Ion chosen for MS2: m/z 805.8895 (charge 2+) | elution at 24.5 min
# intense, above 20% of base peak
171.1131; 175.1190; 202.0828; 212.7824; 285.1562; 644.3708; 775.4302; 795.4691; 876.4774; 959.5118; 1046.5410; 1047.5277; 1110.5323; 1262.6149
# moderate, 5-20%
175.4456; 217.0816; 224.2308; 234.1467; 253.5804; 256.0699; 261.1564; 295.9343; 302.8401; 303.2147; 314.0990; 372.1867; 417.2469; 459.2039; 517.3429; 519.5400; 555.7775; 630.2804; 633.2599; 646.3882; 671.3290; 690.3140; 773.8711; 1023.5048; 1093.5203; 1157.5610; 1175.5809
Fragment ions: 1046.5410 (y9-CH4SO) | 175.1190 (y1) | 1110.5323 (y9) | 876.4774 (y7) | 775.4302 (y6) | 1262.6149 (y11-CH4SO) | 285.1562 (b3) | 171.1131 (b2) | 959.5118 (y8-CH4SO) | 646.3882 (y5) | 1023.5048 (y8) | 517.3429 (y4) | 303.2147 (y2) | 1093.5203 (y9-NH3) | 555.7775 (y9++) | 372.1867 (b4)
Ranked matches:
1. GLNSESM[Oxidation]TEETLKR 0.99
Mods: oxidation on M7
Calculated mass: 1609.7618 Da
Precursor error: +1.7 ppm
Share of listed intensity explained: 49%
Backbone bonds with an ion: 11 of 13
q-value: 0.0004
Order taken from the database: G1-L2, T11-L12

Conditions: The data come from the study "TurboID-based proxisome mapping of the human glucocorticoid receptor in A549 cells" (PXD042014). The origin of the sample is Homo sapiens. The sample: strain: A549; material: cells; extract: streptavidin pull-down of biotinylated proteins. Peptides were produced with trypsin as the protease. Instrument: Q Exactive HF (fragmentation by HCD).